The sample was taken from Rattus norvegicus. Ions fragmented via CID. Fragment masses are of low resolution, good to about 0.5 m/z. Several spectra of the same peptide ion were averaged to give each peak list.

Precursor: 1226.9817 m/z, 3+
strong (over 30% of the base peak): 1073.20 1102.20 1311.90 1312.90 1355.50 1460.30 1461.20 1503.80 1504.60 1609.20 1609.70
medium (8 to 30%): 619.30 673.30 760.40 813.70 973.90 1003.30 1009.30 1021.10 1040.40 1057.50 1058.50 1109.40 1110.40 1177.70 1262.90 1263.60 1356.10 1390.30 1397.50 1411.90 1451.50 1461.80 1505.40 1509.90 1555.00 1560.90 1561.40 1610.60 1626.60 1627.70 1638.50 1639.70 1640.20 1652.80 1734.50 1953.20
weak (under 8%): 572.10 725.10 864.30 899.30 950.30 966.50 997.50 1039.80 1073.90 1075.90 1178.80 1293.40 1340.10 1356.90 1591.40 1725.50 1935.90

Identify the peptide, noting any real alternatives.
VLYSPISPLSPGNALEPAFVPYEKPLPDDISPQK
Posterior probability: 0.99

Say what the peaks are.
572.10 y5, 899.30 y8, 1109.40 y10, 619.30 y11^2, 1626.60 y14, 1021.10 y18^2, 1177.70 y21^2, 1262.90 y23^2, 1311.90 y24^2, 1355.50 y25^2, 1411.90 y26^2, 1460.30 y27^2, 973.90 y27^3, 1503.80 y28^2, 1003.30 y28^3, 1609.20 y30^2, 1073.20 y30^3, 1652.80 y31^2, 1102.20 y31^3, 673.30 b6, 760.40 b7, 1057.50 b10, 1509.90 b15, 1075.90 b21^2, 1451.50 y27-H2O^2, 1935.90 b19-H2O, 1058.50 b10 iso1, 1627.70 y14 iso1

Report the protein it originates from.
Protein piccolo (Pclo, Q9JKS6), residues 3568 to 3601.

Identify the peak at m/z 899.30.
The signal at m/z 899.30 corresponds to y8, namely the last 8 residues (PDDISPQK), charge 1+.